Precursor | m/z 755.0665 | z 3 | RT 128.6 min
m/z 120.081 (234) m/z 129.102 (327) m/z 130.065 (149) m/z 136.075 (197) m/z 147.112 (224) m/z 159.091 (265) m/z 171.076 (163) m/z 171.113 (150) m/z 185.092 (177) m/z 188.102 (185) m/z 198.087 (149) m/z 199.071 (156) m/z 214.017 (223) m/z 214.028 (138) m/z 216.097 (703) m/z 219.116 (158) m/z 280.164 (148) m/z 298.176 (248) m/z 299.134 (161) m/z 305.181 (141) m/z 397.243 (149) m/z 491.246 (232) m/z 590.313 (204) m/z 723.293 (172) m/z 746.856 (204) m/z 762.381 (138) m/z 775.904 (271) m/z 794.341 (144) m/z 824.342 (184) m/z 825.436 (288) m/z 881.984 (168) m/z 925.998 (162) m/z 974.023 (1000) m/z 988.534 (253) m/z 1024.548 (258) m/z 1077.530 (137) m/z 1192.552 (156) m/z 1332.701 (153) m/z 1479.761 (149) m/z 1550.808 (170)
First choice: NTTPSIVAFTDKGEVLVGESAK (prob. 50%); else NTTPSIVAFTDKGEVIVGESAK (prob. 50%)
Fragment annotation (top candidate):
974.023: y19^2
216.097: b2
129.102: y1-H2O
825.436: y16^2
775.904: y15^2
1024.548: y20^2
988.534: y10
298.176: internal PSI
120.081: imm(F)
491.246: y5
147.112: y1
590.313: y6
188.102: a2
185.092: internal PS
1550.808: y15
881.984: y17^2
299.134: b3-H2O
199.071: b2-NH3
171.113: internal VA
397.243: internal PSIV
198.087: b2-H2O
1479.761: y14
280.164: internal PSI-H2O
305.181: y3

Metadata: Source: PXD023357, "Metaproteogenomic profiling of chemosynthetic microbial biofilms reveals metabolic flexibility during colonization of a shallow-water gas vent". Proteins extracted in Laemmli buffer with DTT, sonication, 95 °C, then urea; SDS-PAGE in-gel tryptic digest; label-free nanoLC-MS/MS on C18 with Q Exactive HF, data-dependent top-20 HCD; X!Tandem search against metagenomes. Sample conditions: organism: microbial mat metagenome (Epsilon- and Gammaproteobacteria); material: filamentous microbial biofilm; setting: shallow-water marine gas vent, about 3 m depth; extract: total protein, Laemmli buffer and urea, in-gel trypsin digest; method: label-free nanoLC-MS/MS, C18, Q Exactive HF, data-dependent acquisition. enzyme=trypsin.